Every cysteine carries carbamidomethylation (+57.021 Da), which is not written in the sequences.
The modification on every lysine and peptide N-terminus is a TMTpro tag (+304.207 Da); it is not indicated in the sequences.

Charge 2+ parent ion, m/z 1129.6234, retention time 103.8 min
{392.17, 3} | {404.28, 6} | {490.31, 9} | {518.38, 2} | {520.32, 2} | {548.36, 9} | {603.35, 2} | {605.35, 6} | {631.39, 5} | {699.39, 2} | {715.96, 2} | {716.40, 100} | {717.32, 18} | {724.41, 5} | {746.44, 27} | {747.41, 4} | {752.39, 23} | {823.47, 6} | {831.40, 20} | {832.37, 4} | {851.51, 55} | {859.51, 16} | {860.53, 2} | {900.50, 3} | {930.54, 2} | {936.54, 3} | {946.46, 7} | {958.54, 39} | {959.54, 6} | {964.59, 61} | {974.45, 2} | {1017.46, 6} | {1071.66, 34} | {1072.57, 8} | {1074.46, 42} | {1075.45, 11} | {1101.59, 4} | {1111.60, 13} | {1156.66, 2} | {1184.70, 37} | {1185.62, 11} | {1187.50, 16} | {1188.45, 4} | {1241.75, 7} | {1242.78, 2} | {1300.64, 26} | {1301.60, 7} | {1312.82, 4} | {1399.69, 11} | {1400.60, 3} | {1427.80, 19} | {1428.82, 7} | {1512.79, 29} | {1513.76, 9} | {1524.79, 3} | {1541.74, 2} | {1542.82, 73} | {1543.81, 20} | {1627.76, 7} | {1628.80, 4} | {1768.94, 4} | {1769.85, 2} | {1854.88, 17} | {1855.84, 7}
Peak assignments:
mz,ion
716.40,y6
831.40,y7 +D
946.46,y8 +D
1017.46,y9 +A
1074.46,y10 +G
1187.50,y11 +I
1300.64,y12 +L
1399.69,y13 +V
1512.79,y14 +L
1627.76,y15 +D
1854.88,y18 +GGL
404.28,b1 +V
518.38,b3 +GG
631.39,b4 +L
746.44,b5 +D
859.51,b6 +L
958.54,b7 +V
1071.66,b8 +L
1184.70,b9 +I
1241.75,b10 +G
1312.82,b11 +A
1427.80,b12 +D
1542.82,b13 +D
1768.94,b15 +PE
699.39,y6-NH3
1524.79,b13-H2O
603.35,a4
930.54,a7
1156.66,a9
490.31,a3 or y4
717.32,y6+i
747.41,b5+i
832.37,y7+i
860.53,b6+i
959.54,b7+i
1072.57,b8+i
1075.45,y10+i
1185.62,b9+i
1188.45,y11+i
1242.78,b10+i
1301.60,y12+i
1400.60,y13+i
1428.82,b12+i
1513.76,y14+i
1543.81,b13+i
1628.80,y15+i
1769.85,b15+i
1855.84,y18+i
Best match: VGGLDLVLIGADDPEAMLR
Match confidence: 0.99
Other candidates: none
Formula: C93[13C]7H169N23[15N]2O31S
Monoisotopic mass: 2257.2313 Da
Matched intensity: 78%
Cleavages seen: 13 of 18
Residues the ladder does not order: P14-E15, A16-R19

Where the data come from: Source species: Streptomyces formicae. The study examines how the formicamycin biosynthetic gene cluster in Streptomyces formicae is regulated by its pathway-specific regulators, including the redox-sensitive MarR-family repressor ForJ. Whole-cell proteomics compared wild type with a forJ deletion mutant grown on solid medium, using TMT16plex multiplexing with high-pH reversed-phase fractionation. Conditions of this sample: material: whole-cell biomass; medium: SFM agar; time: 5 days growth. The proteins were cleaved with trypsin. Tandem mass spectra were obtained on Orbitrap Eclipse by means of CID fragmentation. Fragment tolerance: 0.5 m/z.